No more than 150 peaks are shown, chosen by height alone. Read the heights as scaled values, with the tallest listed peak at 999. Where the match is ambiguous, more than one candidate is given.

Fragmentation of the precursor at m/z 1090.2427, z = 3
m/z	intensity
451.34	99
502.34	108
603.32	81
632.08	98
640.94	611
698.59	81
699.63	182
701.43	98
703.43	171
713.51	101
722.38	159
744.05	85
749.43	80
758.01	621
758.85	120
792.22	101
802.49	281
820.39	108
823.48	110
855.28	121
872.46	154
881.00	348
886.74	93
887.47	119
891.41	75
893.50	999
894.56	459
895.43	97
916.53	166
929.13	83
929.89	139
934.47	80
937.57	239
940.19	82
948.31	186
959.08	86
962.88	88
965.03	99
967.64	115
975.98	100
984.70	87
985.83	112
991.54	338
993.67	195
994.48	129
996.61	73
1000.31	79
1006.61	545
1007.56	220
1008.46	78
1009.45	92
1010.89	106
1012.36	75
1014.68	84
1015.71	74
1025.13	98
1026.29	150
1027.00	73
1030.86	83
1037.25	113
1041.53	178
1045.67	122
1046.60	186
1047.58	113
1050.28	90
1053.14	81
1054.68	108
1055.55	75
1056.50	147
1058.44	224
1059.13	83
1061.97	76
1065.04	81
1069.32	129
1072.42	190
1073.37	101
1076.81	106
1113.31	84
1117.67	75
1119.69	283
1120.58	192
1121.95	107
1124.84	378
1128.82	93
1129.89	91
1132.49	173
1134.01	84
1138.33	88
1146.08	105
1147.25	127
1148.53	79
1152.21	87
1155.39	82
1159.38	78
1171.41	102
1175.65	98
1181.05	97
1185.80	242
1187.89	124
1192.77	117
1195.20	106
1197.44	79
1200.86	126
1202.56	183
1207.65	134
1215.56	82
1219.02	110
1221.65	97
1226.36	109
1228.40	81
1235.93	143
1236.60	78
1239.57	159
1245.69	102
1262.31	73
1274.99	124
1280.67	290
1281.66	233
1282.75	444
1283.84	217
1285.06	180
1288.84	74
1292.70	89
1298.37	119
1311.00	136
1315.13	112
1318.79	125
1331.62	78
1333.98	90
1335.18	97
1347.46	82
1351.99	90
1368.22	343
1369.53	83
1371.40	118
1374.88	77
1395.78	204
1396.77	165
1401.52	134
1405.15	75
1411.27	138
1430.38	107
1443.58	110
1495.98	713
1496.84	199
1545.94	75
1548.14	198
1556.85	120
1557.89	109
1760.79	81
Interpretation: (tmtpro)-GPLMVNSNYYAMDLLYILPTHIQAAR
P(correct): 0.90
Also possible: n/a
Modified residues: a TMTpro tag on the N-terminus | Theoretical neutral mass: 3267.7109 Da | Precursor mass error: -1.4 ppm | Intensity explained: 32% | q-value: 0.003 | From protein: Carnitine O-palmitoyltransferase 1, liver isoform (CPT1A, P50416) | Species: Homo sapiens | Measured neutral mass: 3267.706 Da
Marked peaks: 640.94 [b9++], 703.43 [b4+], 758.01 [b11++], 802.49 [b5+], 881.00 [b13++], 893.50 [y8+], 894.56 [y8+ iso1], 916.53 [b6+], 937.57 [b14++ or y24+++], 1006.61 [y9+], 1007.56 [y9+ iso1], 1076.81 [y18++], 1117.67 [b8+], 1119.69 [y10+], 1120.58 [y10+ iso1], 1124.84 [y19-H2O++], 1280.67 [b9+], 1281.66 [b9+ iso1], 1282.75 [y11+], 1395.78 [y12+], 1396.77 [y12+ iso1], 1760.79 [b13+]

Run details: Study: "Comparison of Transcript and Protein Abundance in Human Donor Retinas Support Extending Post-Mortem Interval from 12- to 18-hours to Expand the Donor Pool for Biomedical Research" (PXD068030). This one is from Homo sapiens. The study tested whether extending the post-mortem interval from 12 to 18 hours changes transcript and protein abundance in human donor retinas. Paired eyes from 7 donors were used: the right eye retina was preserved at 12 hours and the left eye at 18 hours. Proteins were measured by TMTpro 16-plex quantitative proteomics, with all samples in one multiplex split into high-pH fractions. Experimental condition: material: retina (macular punch inferior to fovea); mixed in multiplex: post-mortem interval 12 h and 18 h, 7 donors; fraction: high pH fraction 35% acetonitrile. The proteins had been digested by trypsin. MS2 spectra: CID, acquired on Orbitrap Eclipse. Fragment m/z values are accurate only to about 0.5.